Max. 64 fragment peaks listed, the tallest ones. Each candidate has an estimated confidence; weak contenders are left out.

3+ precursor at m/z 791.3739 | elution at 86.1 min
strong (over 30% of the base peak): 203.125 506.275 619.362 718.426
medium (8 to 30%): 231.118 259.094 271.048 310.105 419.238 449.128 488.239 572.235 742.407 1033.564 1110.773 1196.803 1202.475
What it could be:
#1 MVAWSSSENMSEESVVLSFPR: 90%
Modified residues: none
Molecular formula: C102H158N26O35S2
Calculated monoisotopic mass: 2371.0824 Da
Intensity explained: 66%
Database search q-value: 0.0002
Taxon: Homo sapiens
Precursor neutral mass: 2371.100 Da
Order not fixed by the main ion series: M1-V2, A3-W4, S5-E12, E13-V15, F19-R21
Fragment matches:
ion	m/z
a2	203.125
b2	231.118
internal-EE	259.094
y3	419.238
b4	488.239
y4	506.275
y5	619.362
y6	718.426
y9	1033.564

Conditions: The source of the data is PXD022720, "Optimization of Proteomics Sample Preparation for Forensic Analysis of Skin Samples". The sample material stems from Homo sapiens. The study optimizes protein extraction and tryptic digestion of pooled human epidermal skin for forensic proteomics. Conditions compare surfactants (RapiGest vs ProteaseMAX, at two concentrations), digestion time (3 vs 16 hours) and digestion temperature (37 vs 50 °C). Cleaved with trypsin. Instrument = Q Exactive.